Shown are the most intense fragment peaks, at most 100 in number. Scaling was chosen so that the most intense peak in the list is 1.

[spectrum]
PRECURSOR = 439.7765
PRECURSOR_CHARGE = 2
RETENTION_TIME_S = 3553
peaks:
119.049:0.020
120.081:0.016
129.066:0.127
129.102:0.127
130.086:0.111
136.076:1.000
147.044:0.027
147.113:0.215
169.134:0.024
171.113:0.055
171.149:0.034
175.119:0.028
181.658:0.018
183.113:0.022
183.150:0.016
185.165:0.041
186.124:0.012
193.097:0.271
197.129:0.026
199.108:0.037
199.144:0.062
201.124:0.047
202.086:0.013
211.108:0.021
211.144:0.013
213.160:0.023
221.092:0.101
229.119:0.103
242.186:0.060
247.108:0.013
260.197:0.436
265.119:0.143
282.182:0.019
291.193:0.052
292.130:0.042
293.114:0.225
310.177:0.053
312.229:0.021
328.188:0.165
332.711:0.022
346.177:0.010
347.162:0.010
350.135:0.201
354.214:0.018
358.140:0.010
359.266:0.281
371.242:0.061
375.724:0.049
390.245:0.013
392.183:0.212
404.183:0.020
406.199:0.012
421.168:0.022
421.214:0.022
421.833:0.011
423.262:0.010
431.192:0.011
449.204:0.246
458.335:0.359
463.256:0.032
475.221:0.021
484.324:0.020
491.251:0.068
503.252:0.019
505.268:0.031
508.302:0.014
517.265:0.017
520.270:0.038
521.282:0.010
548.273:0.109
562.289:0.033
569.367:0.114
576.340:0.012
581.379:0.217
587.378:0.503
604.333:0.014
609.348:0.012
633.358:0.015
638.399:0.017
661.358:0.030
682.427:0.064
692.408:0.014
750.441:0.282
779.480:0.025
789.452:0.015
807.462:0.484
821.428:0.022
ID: VPTPLPVR, high
Elemental formula: C41H71N11O10
Calculated mass: 877.5385 Da
Cleavages seen: 6 of 7
Protein match: Putative amidase AmiB2 (amiB2, P9WQ97)
Protein positions: 260-267
Protein's organism: Mycobacterium tuberculosis
Measured neutral mass: 877.538 Da
Order not fixed by the main ion series: P6-V7
Assignments: {"y1": 175.119, "y3": 371.242, "y4": 484.324, "y5": 581.379, "y5++": 291.193, "y6": 682.427, "y7": 779.480, "y7++": 390.245, "b2": 197.129, "y3-NH3": 354.214, "y6-H2O++": 332.711, "a2": 169.134}
Probable second peptide in the scan: AGYEVVLK/2 at m/z 439.75, with b2 129.066, y1 147.113, y2 260.197, b3 292.130, y3 359.266, y4 458.335, y5 587.378, y6 750.441, y7 807.462

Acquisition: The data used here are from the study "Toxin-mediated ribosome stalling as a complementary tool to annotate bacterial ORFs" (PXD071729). Species of origin: Mycobacterium tuberculosis H37Rv. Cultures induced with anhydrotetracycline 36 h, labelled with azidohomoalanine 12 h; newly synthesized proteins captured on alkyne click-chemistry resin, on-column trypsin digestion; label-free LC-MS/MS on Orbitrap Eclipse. The digestion used trypsin. Spectra from Orbitrap Eclipse.